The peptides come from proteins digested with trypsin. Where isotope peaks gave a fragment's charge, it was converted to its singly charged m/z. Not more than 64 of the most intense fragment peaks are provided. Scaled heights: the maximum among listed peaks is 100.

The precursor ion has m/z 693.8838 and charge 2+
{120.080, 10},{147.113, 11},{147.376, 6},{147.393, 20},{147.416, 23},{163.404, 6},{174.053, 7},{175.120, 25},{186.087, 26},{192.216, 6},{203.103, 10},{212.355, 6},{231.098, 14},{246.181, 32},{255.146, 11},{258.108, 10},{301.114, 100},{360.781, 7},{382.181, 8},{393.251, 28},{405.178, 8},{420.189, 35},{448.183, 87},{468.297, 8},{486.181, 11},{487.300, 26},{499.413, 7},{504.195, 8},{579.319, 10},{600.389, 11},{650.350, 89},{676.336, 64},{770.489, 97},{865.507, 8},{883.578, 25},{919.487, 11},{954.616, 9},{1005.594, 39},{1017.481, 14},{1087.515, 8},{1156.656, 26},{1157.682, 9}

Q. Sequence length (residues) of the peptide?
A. 13 amino acid residues.

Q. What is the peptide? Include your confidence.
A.
  TESDAIGIIPSKR [99%]

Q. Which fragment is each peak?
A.
770.489 → y_7
487.300 → y_4
175.120 → y_1
883.578 → y_8
231.098 → b_2
600.389 → y_5
486.181 → b_5-H2O
203.103 → a_2
954.616 → y_9
504.195 → b_5

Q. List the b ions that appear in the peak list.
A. b2 and b5.